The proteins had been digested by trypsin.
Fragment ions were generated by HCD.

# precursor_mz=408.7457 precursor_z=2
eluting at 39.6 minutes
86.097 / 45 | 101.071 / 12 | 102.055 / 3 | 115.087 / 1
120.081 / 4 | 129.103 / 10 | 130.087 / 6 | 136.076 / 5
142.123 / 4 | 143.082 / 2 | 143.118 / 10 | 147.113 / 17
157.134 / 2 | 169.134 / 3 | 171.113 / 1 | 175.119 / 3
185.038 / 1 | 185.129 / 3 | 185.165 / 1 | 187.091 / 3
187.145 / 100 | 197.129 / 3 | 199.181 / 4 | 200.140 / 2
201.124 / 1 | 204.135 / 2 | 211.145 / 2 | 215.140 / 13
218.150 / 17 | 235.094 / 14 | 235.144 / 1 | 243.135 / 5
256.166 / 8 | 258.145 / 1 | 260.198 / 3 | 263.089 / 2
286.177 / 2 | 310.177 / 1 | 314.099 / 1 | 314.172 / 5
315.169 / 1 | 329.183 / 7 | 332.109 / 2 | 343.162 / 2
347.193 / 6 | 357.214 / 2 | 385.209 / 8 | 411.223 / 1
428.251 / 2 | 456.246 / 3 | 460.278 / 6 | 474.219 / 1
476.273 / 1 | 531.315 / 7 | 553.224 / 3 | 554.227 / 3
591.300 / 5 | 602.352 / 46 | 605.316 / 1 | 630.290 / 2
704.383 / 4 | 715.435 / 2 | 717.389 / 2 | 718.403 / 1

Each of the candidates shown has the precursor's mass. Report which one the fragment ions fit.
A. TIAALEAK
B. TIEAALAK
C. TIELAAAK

Answer: A
Matched b and y ions per candidate: 10 for A, 5 for B and 5 for C.

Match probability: 99%
Ion assignments: 86.097 imm(L/I); 102.055 imm(E); 115.087 int(AA-28); 129.103 y1-18; 130.087 y1-17; 143.082 int(AA); 147.113 y1; 157.134 int(IA-28); 185.129 int(IA); 187.145 a2; 197.129 b2-18; 200.140 y2-18; 201.124 y2-17; 215.140 b2; 218.150 y2; 243.135 int(LE); 256.166 int(IAA); 286.177 b3; 314.172 int(ALE); 329.183 y3-18; 347.193 y3; 357.214 b4; 385.209 int(AALE); 460.278 y4; 531.315 y5; 602.352 y6; 715.435 y7